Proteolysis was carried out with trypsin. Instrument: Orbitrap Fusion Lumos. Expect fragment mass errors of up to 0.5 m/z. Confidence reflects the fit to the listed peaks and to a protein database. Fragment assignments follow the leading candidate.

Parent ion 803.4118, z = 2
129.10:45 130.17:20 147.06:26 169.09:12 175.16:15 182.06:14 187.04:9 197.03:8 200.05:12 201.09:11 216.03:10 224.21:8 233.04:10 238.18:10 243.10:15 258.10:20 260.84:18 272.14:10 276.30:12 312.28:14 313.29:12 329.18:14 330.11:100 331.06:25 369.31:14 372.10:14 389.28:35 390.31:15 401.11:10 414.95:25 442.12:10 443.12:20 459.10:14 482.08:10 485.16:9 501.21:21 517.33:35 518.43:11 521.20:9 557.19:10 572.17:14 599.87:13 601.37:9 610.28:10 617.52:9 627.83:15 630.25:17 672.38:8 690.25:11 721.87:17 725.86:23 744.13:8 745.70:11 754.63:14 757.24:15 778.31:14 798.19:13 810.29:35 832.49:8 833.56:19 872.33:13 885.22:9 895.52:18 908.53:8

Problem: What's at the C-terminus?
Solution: That is lysine (K).

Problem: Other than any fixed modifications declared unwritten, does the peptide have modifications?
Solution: Yes, the peptide carries oxidation on M3.

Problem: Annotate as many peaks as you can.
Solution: y1 147.06, y2 276.30, y3 389.28, y4 517.33, y5 630.25, y7 832.49, b2 200.05, y1-H2O 129.10, y2-H2O 258.10, b2-H2O 182.06, b3-H2O 329.18, b3-NH3 330.11, b4-H2O 442.12, b4-NH3 443.12, b5-NH3 572.17, b7-NH3 757.24, y4 13C 518.43

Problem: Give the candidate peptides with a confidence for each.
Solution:
- QAM(+15.99)LENASDIKLEK 99%

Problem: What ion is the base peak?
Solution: m/z 330.11 represents b3-NH3, namely the first 3 residues (QAM), charge 1+ after loss of ammonia.

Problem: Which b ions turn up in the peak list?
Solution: b2.

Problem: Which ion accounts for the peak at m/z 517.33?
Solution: m/z 517.33: y4, the last 4 residues (KLEK), charge 1+.

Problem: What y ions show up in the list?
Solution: y1, y2, y3, y4, y5 and y7.